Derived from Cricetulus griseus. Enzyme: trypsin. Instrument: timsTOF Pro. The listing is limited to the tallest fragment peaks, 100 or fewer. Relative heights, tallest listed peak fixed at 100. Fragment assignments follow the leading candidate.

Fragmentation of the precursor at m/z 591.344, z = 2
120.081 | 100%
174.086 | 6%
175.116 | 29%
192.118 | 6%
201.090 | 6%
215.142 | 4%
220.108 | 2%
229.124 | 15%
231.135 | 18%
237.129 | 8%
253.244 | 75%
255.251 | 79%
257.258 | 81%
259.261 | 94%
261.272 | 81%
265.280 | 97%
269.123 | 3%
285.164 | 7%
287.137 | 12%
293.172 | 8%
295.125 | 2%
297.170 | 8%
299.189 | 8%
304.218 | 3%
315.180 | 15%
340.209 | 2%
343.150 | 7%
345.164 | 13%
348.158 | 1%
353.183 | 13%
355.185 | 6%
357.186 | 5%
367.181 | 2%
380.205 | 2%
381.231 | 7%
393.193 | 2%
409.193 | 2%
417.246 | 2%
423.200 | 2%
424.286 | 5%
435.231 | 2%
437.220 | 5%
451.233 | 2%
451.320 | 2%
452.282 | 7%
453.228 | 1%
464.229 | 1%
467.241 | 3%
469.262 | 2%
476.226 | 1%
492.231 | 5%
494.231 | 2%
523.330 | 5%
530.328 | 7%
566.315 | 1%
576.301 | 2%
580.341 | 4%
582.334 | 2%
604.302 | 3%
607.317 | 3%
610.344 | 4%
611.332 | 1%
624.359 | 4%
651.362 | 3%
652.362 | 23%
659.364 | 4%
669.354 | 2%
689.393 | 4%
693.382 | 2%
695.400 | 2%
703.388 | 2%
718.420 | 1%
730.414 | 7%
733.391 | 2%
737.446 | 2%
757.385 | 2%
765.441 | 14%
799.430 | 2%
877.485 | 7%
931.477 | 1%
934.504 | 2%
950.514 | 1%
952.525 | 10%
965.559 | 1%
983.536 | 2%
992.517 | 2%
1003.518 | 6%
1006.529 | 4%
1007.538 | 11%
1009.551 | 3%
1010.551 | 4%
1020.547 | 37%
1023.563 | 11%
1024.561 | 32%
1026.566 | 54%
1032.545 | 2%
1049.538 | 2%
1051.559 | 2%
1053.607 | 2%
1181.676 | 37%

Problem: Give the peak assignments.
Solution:
120.08,imm(F)
175.12,y(1)+
287.14,y(2)-NH3+
417.25,y(3)+
424.29,a(1)+
452.28,b(1)+
523.33,b(2)+
530.33,y(4)+
582.33,p-H2O++
624.36,a(3)+
652.36,b(3)+
659.36,y(5)+
730.41,y(6)+
737.45,a(4)+
765.44,b(4)+
1181.68,p+

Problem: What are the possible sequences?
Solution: [TMTpro]-FAEIIER
Certainty: strong, 95%